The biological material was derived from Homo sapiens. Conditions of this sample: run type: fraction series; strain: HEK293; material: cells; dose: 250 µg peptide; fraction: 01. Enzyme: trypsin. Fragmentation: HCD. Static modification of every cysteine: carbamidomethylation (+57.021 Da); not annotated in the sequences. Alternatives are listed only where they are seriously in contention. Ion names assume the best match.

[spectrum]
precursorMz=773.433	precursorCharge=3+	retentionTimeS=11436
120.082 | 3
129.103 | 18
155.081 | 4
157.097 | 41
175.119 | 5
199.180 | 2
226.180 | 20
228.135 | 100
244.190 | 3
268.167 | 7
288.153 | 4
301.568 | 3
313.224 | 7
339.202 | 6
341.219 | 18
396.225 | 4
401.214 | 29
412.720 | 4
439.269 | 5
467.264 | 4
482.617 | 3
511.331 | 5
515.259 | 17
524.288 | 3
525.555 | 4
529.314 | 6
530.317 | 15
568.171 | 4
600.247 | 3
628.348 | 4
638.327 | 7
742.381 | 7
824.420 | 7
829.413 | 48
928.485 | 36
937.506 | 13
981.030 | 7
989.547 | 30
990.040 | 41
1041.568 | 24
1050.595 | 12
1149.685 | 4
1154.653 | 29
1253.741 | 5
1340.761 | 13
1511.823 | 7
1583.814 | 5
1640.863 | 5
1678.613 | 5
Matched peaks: 175.119 y1 +R, 401.214 y3 +PE, 515.259 y4 +N, 628.348 y5 +L, 742.381 y6 +N, 829.413 y7 +S, 928.485 y8 +V, 1041.568 y9 +L, 1154.653 y10 +L, 1340.761 y12 +SV, 1511.823 y14 +GN, 989.547 y20²⁺, 157.097 b1 +(carb)-I, 228.135 b2 +A, 341.219 b3 +I, 981.030 y20-NH3²⁺, 129.103 a1, 313.224 a3, 155.081 internal PG, 268.167 internal IPG, 339.202 internal AIPG, 396.225 internal PGLAG, 467.264 internal PGLAGA, 990.040 y20²⁺ 13C
Best candidate: (carb)-IAIPGLAGAGNSVLLVSNLNPER [very strong]
Mods: carbamylation on the N-terminus
Chemical formula: C101H172N30O32
Explained intensity: 77%
Bonds covered: 14 of 22
Protein's organism: Homo sapiens
Measured neutral mass: 2317.277 Da
Residues whose order the peaks leave open: P4-A9, G10-N11, S12-V13, P21-E22